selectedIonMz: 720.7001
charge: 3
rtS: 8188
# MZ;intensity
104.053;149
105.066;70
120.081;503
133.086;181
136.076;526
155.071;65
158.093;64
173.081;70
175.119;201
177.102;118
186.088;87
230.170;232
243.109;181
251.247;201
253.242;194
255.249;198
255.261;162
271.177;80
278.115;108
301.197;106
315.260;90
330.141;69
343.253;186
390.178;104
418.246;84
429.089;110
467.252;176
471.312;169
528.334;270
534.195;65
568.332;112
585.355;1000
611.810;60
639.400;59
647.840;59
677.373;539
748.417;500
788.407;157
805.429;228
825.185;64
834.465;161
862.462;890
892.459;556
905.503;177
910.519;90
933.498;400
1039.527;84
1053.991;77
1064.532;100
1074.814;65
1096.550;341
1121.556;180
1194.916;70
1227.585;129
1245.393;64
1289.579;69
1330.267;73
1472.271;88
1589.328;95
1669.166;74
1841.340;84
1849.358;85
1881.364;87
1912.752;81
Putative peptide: [TMT6plex]-LQGGYNAMGFSQGGQFLR
Estimated probability: 0.99
Could also be: none found
Monoisotopic mass: 2159.0785 Da
Mass error: -0.0 ppm
Bond coverage: 13 of 17
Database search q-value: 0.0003
Organism: Cyprinodon variegatus
Explained peaks: Imm-M 104.053; Imm-F 120.081; Imm-Y 136.076; y1-NH3 158.093; y1 175.119; int QG 186.088; cleaved tag 230.170; int QGG 243.109; y2-NH3 271.177; int YN 278.115; a1 315.260; int SQGG 330.141; b1 343.253; int GGQF 390.178; y3-NH3 418.246; b2 471.312; b3 528.334; b4-NH3 568.332; b4 585.355; y6 677.373; b5 748.417; y7-NH3 788.407; y7 805.429; a6 834.465; b6 862.462; y8 892.459; a7 905.503; b7 933.498; y9 1039.527; b8 1064.532; y10 1096.550; b9 1121.556; y11 1227.585

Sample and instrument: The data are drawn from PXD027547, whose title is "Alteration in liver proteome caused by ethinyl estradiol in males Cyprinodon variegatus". Species: Cyprinodon variegatus. Liver proteins extracted in urea/thiourea/CHAPS by sonication, acetone precipitated, trypsin digested, TMT10-plex labelled, pooled, high-pH reversed-phase fractionated into 8 fractions; nanoLC (EASY-nLC) ESI-MS/MS on LTQ Orbitrap Elite. Sample details: run type: fraction series; material: liver; sex: male; TMT mix: 5 ethinyl estradiol 100 ng/L pools and 5 solvent control (DMSO) pools; time: 7 days exposure. The digestion used trypsin. Spectra were acquired on LTQ Orbitrap Elite.